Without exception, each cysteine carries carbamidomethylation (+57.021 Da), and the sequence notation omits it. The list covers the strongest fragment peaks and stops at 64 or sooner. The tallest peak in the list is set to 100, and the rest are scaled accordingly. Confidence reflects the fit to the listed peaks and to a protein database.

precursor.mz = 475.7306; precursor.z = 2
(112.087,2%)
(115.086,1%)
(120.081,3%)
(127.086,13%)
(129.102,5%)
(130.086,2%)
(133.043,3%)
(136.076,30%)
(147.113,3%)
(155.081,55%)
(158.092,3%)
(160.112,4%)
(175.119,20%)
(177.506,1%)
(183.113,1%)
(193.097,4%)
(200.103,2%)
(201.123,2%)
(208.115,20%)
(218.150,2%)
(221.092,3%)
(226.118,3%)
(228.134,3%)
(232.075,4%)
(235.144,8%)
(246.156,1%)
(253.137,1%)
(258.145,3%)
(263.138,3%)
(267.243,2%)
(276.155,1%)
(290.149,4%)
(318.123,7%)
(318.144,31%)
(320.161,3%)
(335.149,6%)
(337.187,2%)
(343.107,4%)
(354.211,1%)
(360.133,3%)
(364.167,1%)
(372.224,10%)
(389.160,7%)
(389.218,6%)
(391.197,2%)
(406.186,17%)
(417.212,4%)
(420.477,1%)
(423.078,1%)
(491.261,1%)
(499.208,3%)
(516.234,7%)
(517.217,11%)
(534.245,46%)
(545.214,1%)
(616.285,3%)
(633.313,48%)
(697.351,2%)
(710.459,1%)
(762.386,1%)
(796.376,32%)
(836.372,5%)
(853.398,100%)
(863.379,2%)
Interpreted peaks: [(175.119, "y1"), (335.149, "y2"), (406.186, "y3"), (534.245, "y4"), (633.313, "y5"), (796.376, "y6"), (853.398, "y7"), (155.081, "b2"), (318.144, "b3"), (417.212, "b4"), (158.092, "y1-NH3"), (318.123, "y2-NH3"), (389.160, "y3-NH3"), (516.234, "y4-H2O"), (517.217, "y4-NH3"), (616.285, "y5-NH3"), (836.372, "y7-NH3"), (127.086, "a2"), (290.149, "a3"), (389.218, "a4"), (193.097, "int GY-CO"), (200.103, "int QA"), (221.092, "int GY"), (228.134, "int VQ"), (232.075, "int AC"), (235.144, "int YV-CO"), (263.138, "int YV"), (320.161, "int GYV"), (360.133, "int QAC"), (391.197, "int YVQ"), (112.087, "imm R-NH3"), (133.043, "imm C(cam)"), (136.076, "imm Y")]
Match: PGYVQACR [99%]
Molecular formula: C40H63N13O12S; Monoisotopic mass: 949.4440 Da; Bonds covered: 7 of 7; Source protein: Claudin-11 (CLDN11, O75508)

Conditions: Source organism: Homo sapiens. Conditions of this sample: clinical group: histologically normal; time: adult; material: frontal cortex; extract: basic reversed-phase peptide fractionation; method: basic reversed-phase fractionation, LTQ Orbitrap Elite; fraction: 13. Fragmentation: HCD.